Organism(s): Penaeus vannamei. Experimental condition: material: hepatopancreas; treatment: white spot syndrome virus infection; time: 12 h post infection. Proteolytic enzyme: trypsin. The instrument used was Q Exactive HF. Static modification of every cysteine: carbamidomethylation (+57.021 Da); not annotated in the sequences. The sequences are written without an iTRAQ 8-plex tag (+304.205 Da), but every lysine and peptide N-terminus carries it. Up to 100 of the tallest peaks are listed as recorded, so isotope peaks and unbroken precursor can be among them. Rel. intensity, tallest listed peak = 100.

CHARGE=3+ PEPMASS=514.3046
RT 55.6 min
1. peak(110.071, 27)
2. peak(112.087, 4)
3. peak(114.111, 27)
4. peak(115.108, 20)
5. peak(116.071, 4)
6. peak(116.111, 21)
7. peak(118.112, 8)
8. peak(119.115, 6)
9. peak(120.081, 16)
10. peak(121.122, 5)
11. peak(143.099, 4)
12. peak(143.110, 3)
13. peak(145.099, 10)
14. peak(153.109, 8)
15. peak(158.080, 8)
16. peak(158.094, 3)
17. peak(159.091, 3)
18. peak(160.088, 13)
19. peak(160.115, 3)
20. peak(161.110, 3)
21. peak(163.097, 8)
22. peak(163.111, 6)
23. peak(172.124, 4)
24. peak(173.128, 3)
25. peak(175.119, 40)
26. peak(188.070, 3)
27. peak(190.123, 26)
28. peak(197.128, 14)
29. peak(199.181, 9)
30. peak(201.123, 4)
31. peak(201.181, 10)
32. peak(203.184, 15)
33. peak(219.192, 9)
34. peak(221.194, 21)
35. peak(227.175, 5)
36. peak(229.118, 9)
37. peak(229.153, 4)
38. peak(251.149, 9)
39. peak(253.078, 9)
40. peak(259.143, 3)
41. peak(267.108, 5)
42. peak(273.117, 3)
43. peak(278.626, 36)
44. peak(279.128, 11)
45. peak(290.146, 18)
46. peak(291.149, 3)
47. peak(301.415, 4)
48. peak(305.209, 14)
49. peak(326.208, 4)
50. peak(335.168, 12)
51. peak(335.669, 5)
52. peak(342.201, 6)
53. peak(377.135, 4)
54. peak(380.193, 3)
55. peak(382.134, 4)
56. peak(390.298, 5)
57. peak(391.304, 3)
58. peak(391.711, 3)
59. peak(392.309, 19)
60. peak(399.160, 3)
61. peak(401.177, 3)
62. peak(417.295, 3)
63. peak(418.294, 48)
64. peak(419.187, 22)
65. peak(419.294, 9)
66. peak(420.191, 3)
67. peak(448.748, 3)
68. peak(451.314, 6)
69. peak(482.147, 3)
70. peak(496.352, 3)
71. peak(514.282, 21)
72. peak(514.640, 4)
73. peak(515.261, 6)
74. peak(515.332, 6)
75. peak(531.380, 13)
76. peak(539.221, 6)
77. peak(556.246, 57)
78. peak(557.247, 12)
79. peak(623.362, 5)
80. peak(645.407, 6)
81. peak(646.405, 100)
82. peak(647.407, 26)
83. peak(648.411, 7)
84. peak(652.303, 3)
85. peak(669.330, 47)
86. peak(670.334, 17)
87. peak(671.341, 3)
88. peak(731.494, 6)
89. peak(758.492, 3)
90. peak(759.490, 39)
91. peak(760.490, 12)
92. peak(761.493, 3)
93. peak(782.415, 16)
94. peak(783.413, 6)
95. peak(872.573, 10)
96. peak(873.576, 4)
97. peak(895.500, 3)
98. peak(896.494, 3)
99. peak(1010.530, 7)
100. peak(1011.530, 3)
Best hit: LLDLLLHEDR
Reliability: 99%
Monoisotopic mass: 1539.8927 Da
Precursor error: -0.5 ppm
Intensity explained: 72%
Protein match: Putative serine/threonine-protein phosphatase 6 regulatory subunit 3 isoform X1 (C7M84_021486, A0A3R7PVR4)
Order not shown by the fragments: none
Peak assignments:
imm(H): 110.071
imm(R-NH3): 112.087
reporter: 114.111
reporter: 115.108
reporter: 116.111
reporter: 118.112
reporter: 119.115
reporter: 121.122
y1-NH3+: 158.094
y1+: 175.119
internal LL-CO: 199.181
internal LD-CO: 201.123
internal LL: 227.175
internal LD: 229.118
internal LH: 251.149
internal HE: 267.108
y2-NH3+: 273.117
y4++: 278.626
y4++ isotope: 279.128
y2+: 290.146
y2+ isotope: 291.149
whole tag: 305.209
y5++: 335.168
y5++ isotope: 335.669
internal LDL: 342.201
internal LHE: 380.193
internal HED: 382.134
a1+: 390.298
y6++: 391.711
y3-H2O+: 401.177
b1+: 418.294
y3+: 419.187
b1+ isotope: 419.294
y3+ isotope: 420.191
b2+: 531.380
y4-NH3+: 539.221
y4+: 556.246
y4+ isotope: 557.247
b3+: 646.405
b3+ isotope: 647.407
b3+ 2nd isotope: 648.411
y5-NH3+: 652.303
y5+: 669.330
y5+ isotope: 670.334
y5+ 2nd isotope: 671.341
a4+: 731.494
b4+: 759.490
b4+ isotope: 760.490
b4+ 2nd isotope: 761.493
y6+: 782.415
y6+ isotope: 783.413
b5+: 872.573
b5+ isotope: 873.576
y7+: 895.500
y8+: 1010.530
y8+ isotope: 1011.530